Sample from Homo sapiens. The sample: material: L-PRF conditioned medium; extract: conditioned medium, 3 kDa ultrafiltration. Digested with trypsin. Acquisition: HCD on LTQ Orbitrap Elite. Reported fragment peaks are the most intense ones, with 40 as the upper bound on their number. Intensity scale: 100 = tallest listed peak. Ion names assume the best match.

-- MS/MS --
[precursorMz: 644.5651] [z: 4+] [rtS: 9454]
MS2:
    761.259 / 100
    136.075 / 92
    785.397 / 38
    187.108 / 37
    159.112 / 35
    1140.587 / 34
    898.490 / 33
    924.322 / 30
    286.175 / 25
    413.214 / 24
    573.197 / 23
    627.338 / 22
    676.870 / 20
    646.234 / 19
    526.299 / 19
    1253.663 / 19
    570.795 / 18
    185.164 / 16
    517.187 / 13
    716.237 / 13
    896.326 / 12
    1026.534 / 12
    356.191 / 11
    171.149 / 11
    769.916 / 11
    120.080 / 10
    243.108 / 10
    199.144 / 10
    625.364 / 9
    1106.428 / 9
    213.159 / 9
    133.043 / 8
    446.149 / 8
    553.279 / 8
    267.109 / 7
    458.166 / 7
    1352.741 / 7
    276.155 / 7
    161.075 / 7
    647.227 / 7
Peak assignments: 276.155 y2 +EK; 413.214 y3 +H; 526.299 y4 +L; 625.364 y5 +V; 785.397 y6 +C(cam); 898.490 y7 +L; 1026.534 y8 +Q; 1140.587 y9 +N; 570.795 y9²⁺; 1253.663 y10 +L; 627.338 y10²⁺; 1352.741 y11 +V; 676.870 y11²⁺; 769.916 y13²⁺ +SV; 446.149 b3 +(cam)-MPC(cam); 517.187 b4 +A; 646.234 b5 +E; 761.259 b6 +D; 924.322 b7 +Y; 1106.428 b9-H2O; 161.075 a1; 896.326 a7; 159.112 internal-SV-CO; 171.149 internal-VV-CO; 185.164 internal-VL-CO; 187.108 internal-SV; 199.144 internal-VV; 213.159 internal-VL; 243.108 internal-NQ; 267.109 internal-HE; 286.175 internal-SVV; 356.191 internal-LNQ; 573.197 internal-PC(cam)AED; 133.043 immonium C(cam); 136.075 immonium Y
Match: (cam)-MPC(cam)AEDYLSVVLNQLC(cam)VLHEK (0.70)